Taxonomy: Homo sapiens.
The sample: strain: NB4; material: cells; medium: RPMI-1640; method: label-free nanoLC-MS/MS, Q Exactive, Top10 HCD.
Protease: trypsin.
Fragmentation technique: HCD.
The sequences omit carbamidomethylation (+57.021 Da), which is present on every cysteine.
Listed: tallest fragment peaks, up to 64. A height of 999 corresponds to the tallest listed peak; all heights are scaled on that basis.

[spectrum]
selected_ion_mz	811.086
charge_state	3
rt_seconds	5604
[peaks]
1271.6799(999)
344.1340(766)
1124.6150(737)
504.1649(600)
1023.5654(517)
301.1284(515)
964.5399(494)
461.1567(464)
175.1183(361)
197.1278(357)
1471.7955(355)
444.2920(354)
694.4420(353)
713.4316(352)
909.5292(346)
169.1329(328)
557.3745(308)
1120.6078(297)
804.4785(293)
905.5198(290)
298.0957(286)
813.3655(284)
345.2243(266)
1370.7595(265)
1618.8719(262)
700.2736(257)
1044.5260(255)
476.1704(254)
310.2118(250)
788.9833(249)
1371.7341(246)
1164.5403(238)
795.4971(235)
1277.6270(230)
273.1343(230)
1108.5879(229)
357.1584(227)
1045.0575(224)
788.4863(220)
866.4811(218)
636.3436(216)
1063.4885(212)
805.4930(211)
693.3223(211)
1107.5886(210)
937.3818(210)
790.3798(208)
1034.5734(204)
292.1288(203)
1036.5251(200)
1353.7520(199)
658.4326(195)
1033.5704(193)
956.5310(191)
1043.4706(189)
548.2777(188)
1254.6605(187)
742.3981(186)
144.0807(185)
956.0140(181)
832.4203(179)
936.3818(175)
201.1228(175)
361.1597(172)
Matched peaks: 175.1183 is y1 | 345.2243 is y3 | 444.2920 is y4 | 557.3745 is y5 | 694.4420 is y6 | 909.5292 is y8 | 1023.5654 is y9 | 1124.6150 is y10 | 1271.6799 is y11 | 636.3436 is y11²⁺ | 1370.7595 is y12 | 1471.7955 is y13 | 1618.8719 is y14 | 866.4811 is y15²⁺ | 964.5399 is y17²⁺ | 344.1340 is b2 | 504.1649 is b3 | 813.3655 is b6 | 1107.5886 is y10-NH3 | 1254.6605 is y11-NH3 | 956.0140 is y17-NH3²⁺ | 1043.4706 is b8-H2O | 476.1704 is a3 | 169.1329 is internal PV-CO | 197.1278 is internal PV | 201.1228 is internal TV | 298.0957 is internal HC | 310.2118 is internal PVL | 357.1584 is internal CPV | 1108.5879 is y10-NH3 M+1
Putative peptide: (+43.01)-YHCPVLFTVFTNNTHIVAVR - fairly confident, 90%
Mods: carbamylation on the N-terminus
Calculated monoisotopic mass: 2430.2267 Da
Bonds covered: 15 of 19
Taxon: Homo sapiens
Measured neutral mass: 2430.236 Da
Order taken from the database: Y1-H2, P4-V5, N13-T14, A18-V19